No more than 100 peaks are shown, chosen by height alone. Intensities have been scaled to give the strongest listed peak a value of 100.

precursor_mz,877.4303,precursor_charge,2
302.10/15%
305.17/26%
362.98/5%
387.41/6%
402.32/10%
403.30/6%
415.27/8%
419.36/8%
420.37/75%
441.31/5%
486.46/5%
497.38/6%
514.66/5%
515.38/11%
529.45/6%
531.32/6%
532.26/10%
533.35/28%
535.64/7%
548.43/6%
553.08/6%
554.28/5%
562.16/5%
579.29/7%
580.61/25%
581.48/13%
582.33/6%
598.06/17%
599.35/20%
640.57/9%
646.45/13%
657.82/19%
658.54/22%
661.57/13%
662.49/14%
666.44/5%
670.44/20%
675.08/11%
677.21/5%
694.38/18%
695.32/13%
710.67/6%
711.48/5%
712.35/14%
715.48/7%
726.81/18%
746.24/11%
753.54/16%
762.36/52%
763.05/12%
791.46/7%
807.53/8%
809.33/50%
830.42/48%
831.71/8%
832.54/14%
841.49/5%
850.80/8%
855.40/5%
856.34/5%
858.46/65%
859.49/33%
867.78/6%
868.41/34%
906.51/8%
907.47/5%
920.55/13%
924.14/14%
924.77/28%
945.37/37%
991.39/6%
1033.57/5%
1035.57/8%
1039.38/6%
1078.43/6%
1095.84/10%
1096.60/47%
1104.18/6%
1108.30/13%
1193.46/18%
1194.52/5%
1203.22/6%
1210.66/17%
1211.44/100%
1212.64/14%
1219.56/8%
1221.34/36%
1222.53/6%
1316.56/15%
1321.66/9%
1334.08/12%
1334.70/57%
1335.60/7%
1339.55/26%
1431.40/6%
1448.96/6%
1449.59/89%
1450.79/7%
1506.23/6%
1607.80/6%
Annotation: b3 at 302.10, y3 at 305.17, b4 at 415.27, y4 at 420.37, a5 or y5-H2O at 515.38, y5 at 533.35, y6 at 646.45, b6 at 658.54, y12++ at 670.44, b7 at 715.48, y13++ at 726.81, y14++ at 762.36, y7-H2O at 791.46, y7 at 809.33, b8 at 830.42, precursor-H2O++ at 868.41, y8-H2O at 906.51, b9 at 945.37, y9 at 1039.38, y10-H2O at 1078.43, y10 at 1096.60, b10 at 1108.30, y11-H2O or a11 at 1193.46, y11 at 1211.44, y11 isotope at 1212.64, b11 at 1221.34, b11 isotope at 1222.53, b12-H2O at 1316.56, y12-H2O at 1321.66, b12 at 1334.70, b12 isotope at 1335.60, y12 at 1339.55, b13 at 1449.59, b15 at 1607.80
Best hit: TEALKDGDDYIIN[Deamidated]GTK
How sure: 0.98
Alternatives: none close
Modifications: deamidation on N13 | Calculated mass: 1752.8418 Da | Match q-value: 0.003

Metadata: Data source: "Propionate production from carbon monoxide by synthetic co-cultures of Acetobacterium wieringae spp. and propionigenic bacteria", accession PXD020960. The study covers Acetobacterium wieringae and Anaerotignum neopropionicum DSM 3847. Experimental condition: strain: Acetobacterium wieringae strain JM + Anaerotignum neopropionicum DSM 3847; material: cell pellet; treatment: carbon monoxide with 20 mM acetate; medium: basal medium with 1 mM formate, 0.1 g/L yeast extract, 20 mM acetate, CO/N2/CO2 (50:30:20) headspace; time: day 15; extract: SDS lysate, in-gel trypsin digest; fraction: gel slice 2. The peptides come from proteins digested with trypsin. The fragmentation method was CID, and the measurements were made on LTQ Orbitrap. Low-resolution MS/MS; allow 0.5 m/z on fragment masses.